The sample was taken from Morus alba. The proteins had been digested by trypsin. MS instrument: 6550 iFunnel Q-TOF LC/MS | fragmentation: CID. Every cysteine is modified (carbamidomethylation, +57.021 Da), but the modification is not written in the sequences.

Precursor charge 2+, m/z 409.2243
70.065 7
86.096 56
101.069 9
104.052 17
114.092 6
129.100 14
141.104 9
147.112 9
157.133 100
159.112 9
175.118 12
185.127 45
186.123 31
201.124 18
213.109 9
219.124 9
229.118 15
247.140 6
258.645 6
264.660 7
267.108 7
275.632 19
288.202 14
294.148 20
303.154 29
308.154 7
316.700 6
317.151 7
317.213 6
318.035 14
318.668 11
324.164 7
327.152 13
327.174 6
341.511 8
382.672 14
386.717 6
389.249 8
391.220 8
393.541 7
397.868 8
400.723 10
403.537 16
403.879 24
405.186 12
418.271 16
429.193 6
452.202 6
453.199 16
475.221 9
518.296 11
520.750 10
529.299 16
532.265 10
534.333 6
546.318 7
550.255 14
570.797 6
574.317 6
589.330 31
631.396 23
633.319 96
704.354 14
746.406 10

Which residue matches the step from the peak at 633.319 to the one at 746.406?
It works out to 113.087, which fits leucine or isoleucine (L/I) (residue mass 113.084).

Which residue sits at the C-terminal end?
That is arginine (R).

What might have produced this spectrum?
{"ALDETLR": "very high"}

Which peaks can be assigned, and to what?
86.096 → L/I immonium
157.133 → a2
175.118 → y1
185.127 → b2
288.202 → y2
308.154 → y5-H2O++
389.249 → y3
429.193 → b4
518.296 → y4
633.319 → y5
746.406 → y6

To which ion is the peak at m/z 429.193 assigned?
The signal at m/z 429.193 is annotated b4: the first 4 residues (ALDE), charge 1+.

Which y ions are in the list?
y1, y2, y3, y4, y5 and y6.

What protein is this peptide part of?
3-dehydroquinate synthase, chloroplastic (L484_026650, W9SKI7, Morus notabilis), residues 511 to 517.